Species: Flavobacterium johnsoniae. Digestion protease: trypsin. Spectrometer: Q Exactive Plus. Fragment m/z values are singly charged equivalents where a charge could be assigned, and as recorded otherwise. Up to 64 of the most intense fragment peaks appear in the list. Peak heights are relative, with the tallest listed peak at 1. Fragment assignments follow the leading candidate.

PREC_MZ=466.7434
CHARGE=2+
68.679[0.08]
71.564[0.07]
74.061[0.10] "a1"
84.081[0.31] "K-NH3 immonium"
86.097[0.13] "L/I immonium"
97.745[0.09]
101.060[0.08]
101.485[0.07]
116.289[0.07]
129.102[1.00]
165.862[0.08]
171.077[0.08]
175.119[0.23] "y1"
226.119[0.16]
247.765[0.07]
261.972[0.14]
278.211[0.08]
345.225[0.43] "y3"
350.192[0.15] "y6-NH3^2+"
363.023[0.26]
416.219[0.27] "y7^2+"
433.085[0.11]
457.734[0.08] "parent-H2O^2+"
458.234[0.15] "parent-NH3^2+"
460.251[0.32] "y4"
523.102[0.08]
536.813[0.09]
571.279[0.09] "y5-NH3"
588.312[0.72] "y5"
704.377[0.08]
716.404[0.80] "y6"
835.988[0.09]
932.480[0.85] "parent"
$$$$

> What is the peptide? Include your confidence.
1. TDKQDGIR 99%

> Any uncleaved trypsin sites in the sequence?
1 left uncut: after K3.

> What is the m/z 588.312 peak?
m/z: 588.312 | Ion: y5 | Description: the last 5 residues (QDGIR), charge 1+